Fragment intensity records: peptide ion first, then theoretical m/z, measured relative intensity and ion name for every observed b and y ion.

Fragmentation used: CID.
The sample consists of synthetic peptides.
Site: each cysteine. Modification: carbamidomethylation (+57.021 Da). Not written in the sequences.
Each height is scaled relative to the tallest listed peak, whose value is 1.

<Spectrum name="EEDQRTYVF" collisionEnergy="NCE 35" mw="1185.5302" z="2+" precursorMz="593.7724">
<mz_array>166.086 259.092 265.155 343.187 374.119 380.167 407.216 428.218 461.699 464.730 502.178 511.233 529.251 529.266 658.279 685.367 759.327 813.425 922.390 928.452 1021.458 1057.495</mz_array>
<intensity_array>0.005 0.037 0.305 0.001 0.016 0.003 0.004 0.082 0.124 0.014 0.603 1.000 0.058 0.058 0.060 0.054 0.048 0.027 0.309 0.078 0.272 0.003</intensity_array>
<ion>"y1" "b2" "y2" "y5++" "b3" "b6++" "y6++" "y3" "b7++" "y7++" "b4" "b8++" "y8++" "y4" "b5" "y5" "b6" "y6" "b7" "y7" "b8" "y8"</ion>
</Spectrum>

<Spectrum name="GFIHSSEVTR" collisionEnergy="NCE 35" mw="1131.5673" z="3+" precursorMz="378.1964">
<mz_array>138.587 175.119 188.121 205.097 228.124 252.642 271.640 276.167 296.158 315.156 318.181 339.674 375.235 408.204 429.211 455.240 464.746 479.735 504.278 538.280 542.272 591.310 629.304 678.342 758.347 815.401 857.415</mz_array>
<intensity_array>0.001 0.049 0.025 0.119 0.001 0.006 0.001 0.099 0.012 0.031 0.006 0.009 0.001 0.061 0.050 0.001 1.000 0.005 0.036 0.004 0.003 0.004 0.009 0.023 0.026 0.001 0.001</intensity_array>
<ion>"y2++" "y1" "y3++" "b2" "b4++" "y4++" "b5++" "y2" "y5++" "b6++" "b3" "y6++" "y3" "y7++" "b8++" "b4" "y8++" "b9++" "y4" "y9++" "b5" "y5" "b6" "y6" "b7" "y7" "b8"</ion>
</Spectrum>

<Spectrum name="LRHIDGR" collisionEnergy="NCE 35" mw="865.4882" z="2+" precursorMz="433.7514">
<mz_array>175.119 232.140 270.192 299.159 318.185 346.696 347.167 377.209 407.251 460.251 520.335 597.310 635.362 692.384 753.411</mz_array>
<intensity_array>0.023 0.808 0.036 0.049 0.009 0.008 0.029 0.019 0.022 0.013 0.014 0.079 1.000 0.015 0.004</intensity_array>
<ion>"y1" "y2" "b2" "y5++" "b5++" "b6++" "y3" "y6++" "b3" "y4" "b4" "y5" "b5" "b6" "y6"</ion>
</Spectrum>

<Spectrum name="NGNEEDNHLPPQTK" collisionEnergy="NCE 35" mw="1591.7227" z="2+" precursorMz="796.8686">
<mz_array>248.160 286.115 376.219 415.157 455.668 473.272 512.210 525.272 544.200 570.325 589.794 609.263 654.315 659.227 683.409 711.336 739.847 820.468 910.329 934.510 1023.413 1049.537 1120.465 1178.580 1307.623 1345.577 1446.624</mz_array>
<intensity_array>0.014 0.021 0.010 0.014 0.007 0.088 0.010 0.006 0.009 1.000 0.012 0.005 0.011 0.047 0.123 0.023 0.058 0.011 0.090 0.111 0.907 0.043 0.045 0.055 0.030 0.039 0.021</intensity_array>
<ion>"y2" "b3" "y3" "b4" "b8++" "y4" "b9++" "y9++" "b5" "y5" "y10++" "b11++" "y11++" "b6" "y6" "y12++" "y13++" "y7" "b8" "y8" "b9" "y9" "b10" "y10" "y11" "b12" "b13"</ion>
</Spectrum>

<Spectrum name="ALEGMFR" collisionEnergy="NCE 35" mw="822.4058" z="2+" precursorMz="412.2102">
<mz_array>175.119 185.128 314.171 320.150 322.187 371.193 376.692 453.228 502.233 510.249 639.292 649.301 752.376</mz_array>
<intensity_array>0.025 0.361 0.124 0.056 0.064 0.018 0.052 0.032 0.025 0.381 1.000 0.013 0.004</intensity_array>
<ion>"y1" "b2" "b3" "y5++" "y2" "b4" "y6++" "y3" "b5" "y4" "y5" "b6" "y6"</ion>
</Spectrum>

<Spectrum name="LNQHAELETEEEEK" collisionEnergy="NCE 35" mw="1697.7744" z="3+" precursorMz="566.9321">
<mz_array>203.103 228.134 247.130 267.624 276.155 282.648 332.145 347.169 356.193 382.669 403.711 405.198 447.190 468.233 493.252 518.757 534.241 564.289 568.254 583.278 603.772 647.799 663.283 672.302 693.331 712.320 736.331 764.331 776.842 793.352 806.416 893.373 935.458 1006.458 1036.506 1135.500 1165.548 1206.537 1294.591 1343.596 1423.634 1471.655</mz_array>
<intensity_array>0.011 0.068 0.005 0.004 0.154 0.010 0.018 0.120 0.022 0.298 0.200 0.080 0.045 0.608 0.059 0.187 0.342 0.001 0.001 0.068 0.026 0.057 0.440 0.063 0.422 0.163 0.246 1.000 0.125 0.436 0.264 0.300 0.221 0.091 0.026 0.008 0.006 0.007 0.003 0.002 0.001 0.001</intensity_array>
<ion>"y3++" "b2" "b4++" "y4++" "y2" "b5++" "y5++" "b6++" "b3" "y6++" "b7++" "y3" "y7++" "b8++" "b4" "b9++" "y4" "b5" "y9++" "b10++" "y10++" "b11++" "y5" "y11++" "b6" "b12++" "y12++" "y6" "b13++" "y13++" "b7" "y7" "b8" "y8" "b9" "y9" "b10" "y10" "b11" "y11" "b12" "y12"</ion>
</Spectrum>

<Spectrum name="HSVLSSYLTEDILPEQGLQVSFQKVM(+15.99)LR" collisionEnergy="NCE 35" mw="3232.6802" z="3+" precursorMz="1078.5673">
<mz_array>324.167 435.238 437.251 444.235 469.268 494.759 512.784 524.283 534.307 559.280 562.318 611.315 616.793 626.348 662.402 673.335 711.400 774.378 775.430 778.404 790.460 842.925 887.462 888.477 906.954 937.529 945.019 988.510 992.007 1001.561 1024.561 1056.036 1059.075 1105.571 1117.552 1123.596 1123.629 1149.087 1174.120 1222.621 1230.662 1232.579 1251.688 1286.650 1312.194 1345.663 1355.710 1364.772 1399.226 1400.232 1421.793 1455.768 1458.747 1473.750 1505.302 1530.292 1548.818 1549.852 1555.800 1678.895 1684.843 1775.947 1812.901 1869.923 1889.031 1983.007</mz_array>
<intensity_array>0.041 0.080 0.162 0.064 0.035 0.023 0.039 0.060 0.079 0.049 0.073 0.240 0.106 0.136 0.145 0.130 0.156 0.116 0.140 0.171 0.312 0.271 0.282 0.711 0.356 0.323 0.408 0.683 0.430 0.607 0.704 0.677 0.582 0.224 0.193 0.428 0.428 0.390 0.423 0.233 0.432 0.348 0.329 0.178 0.376 0.294 0.560 0.172 1.000 0.380 0.176 0.811 0.721 0.087 0.375 0.241 0.268 0.263 0.111 0.084 0.159 0.312 0.006 0.008 0.043 0.048</intensity_array>
<ion>"b3" "y3" "b4" "b8++" "y7++" "b9++" "y8++" "b5" "y4" "b10++" "y9++" "b6" "b11++" "y10++" "y5" "b12++" "y12++" "b7" "y13++" "b14++" "y6" "b15++" "b8" "y15++" "b16++" "y7" "y16++" "b9" "b18++" "y17++" "y8" "b19++" "y18++" "b20++" "b10" "y19++" "y9" "b21++" "y20++" "b22++" "y21++" "b11" "y10" "b23++" "y22++" "b12" "y23++" "y11" "y24++" "b25++" "y12" "y25++" "b13" "b26++" "y26++" "b27++" "y27++" "y13" "b14" "y14" "b15" "y15" "b16" "b17" "y16" "b18"</ion>
</Spectrum>

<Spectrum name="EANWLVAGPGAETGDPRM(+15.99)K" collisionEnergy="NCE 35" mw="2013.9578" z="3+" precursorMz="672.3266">
<mz_array>201.087 274.155 315.130 360.179 410.703 450.249 475.224 501.209 510.743 539.253 547.302 587.780 614.293 616.290 651.809 701.343 713.362 719.350 757.885 784.399 820.398 841.420 850.925 907.946 934.933 938.473 943.465 949.441 995.495 1020.478 1066.532 1077.499 1174.552 1195.574 1468.670</mz_array>
<intensity_array>0.002 0.014 0.020 0.001 0.006 0.004 0.005 0.051 0.005 0.005 0.052 0.101 0.082 0.638 0.654 1.000 0.047 0.009 0.739 0.060 0.005 0.017 0.162 0.113 0.003 0.001 0.004 0.009 0.002 0.001 0.001 0.001 0.001 0.001 0.003</intensity_array>
<ion>"b2" "y4++" "b3" "y6++" "y7++" "y3" "y8++" "b4" "y9++" "y10++" "y4" "y11++" "b5" "y12++" "y13++" "y14++" "b6" "y6" "y15++" "b7" "y7" "b8" "y16++" "y17++" "b18++" "b9" "y18++" "y8" "b10" "y9" "b11" "y10" "y11" "b12" "b15"</ion>
</Spectrum>

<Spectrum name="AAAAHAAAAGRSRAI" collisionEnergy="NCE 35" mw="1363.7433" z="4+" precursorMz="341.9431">
<mz_array>132.102 143.081 203.139 211.611 214.119 244.149 247.130 267.828 282.648 285.156 291.507 301.690 315.186 318.167 330.201 336.177 360.872 365.720 384.551 388.211 401.238 408.230 411.890 422.215 431.909 436.757 446.272 472.275 493.252 503.762 540.805 564.289 576.323 581.813</mz_array>
<intensity_array>0.001 0.043 0.001 0.002 0.002 0.001 0.001 0.001 0.001 0.001 0.001 0.001 0.002 0.001 0.003 0.001 0.049 0.001 0.044 0.001 0.007 1.000 0.002 0.002 0.319 0.011 0.001 0.025 0.001 0.001 0.007 0.001 0.002 0.001</intensity_array>
<ion>"y1" "b2" "y2" "b5++" "b3" "y7+++" "b6++" "y8+++" "b7++" "b4" "y9+++" "y5++" "y10+++" "b8++" "y6++" "b12+++" "y11+++" "y7++" "y12+++" "b13+++" "y8++" "y13+++" "b14+++" "b5" "y14+++" "y9++" "y4" "y10++" "b6" "b12++" "y11++" "b7" "y12++" "b13++"</ion>
</Spectrum>

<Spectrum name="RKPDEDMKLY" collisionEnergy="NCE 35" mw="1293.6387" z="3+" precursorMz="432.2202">
<mz_array>143.105 182.081 191.632 212.134 249.145 277.654 285.203 295.165 313.666 335.167 371.180 382.256 423.260 436.700 457.202 497.283 500.748 505.729 554.301 557.290 626.326 669.328 741.353 798.370 872.393 913.397 1000.488 1010.450</mz_array>
<intensity_array>0.001 0.289 0.010 0.003 0.205 0.007 0.042 0.162 0.021 0.012 0.186 0.059 0.042 0.047 0.010 0.084 0.688 0.033 0.105 1.000 0.027 0.058 0.076 0.048 0.144 0.004 0.007 0.006</intensity_array>
<ion>"b2++" "y1" "b3++" "y3++" "b4++" "y4++" "b2" "y2" "b5++" "y5++" "b6++" "b3" "y3" "b7++" "y7++" "b4" "b8++" "y8++" "y4" "b9++" "b5" "y5" "b6" "y6" "b7" "y7" "b8" "y8"</ion>
</Spectrum>

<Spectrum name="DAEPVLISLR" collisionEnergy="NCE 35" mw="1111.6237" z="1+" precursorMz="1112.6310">
<mz_array>316.114 375.235 413.167 488.319 512.235 601.403 625.319 700.472 738.403 797.524 825.435 926.567 938.519 997.604</mz_array>
<intensity_array>0.001 0.008 0.004 0.011 0.015 0.013 0.046 0.004 0.029 0.675 0.010 0.021 0.003 1.000</intensity_array>
<ion>"b3" "y3" "b4" "y4" "b5" "y5" "b6" "y6" "b7" "y7" "b8" "y8" "b9" "y9"</ion>
</Spectrum>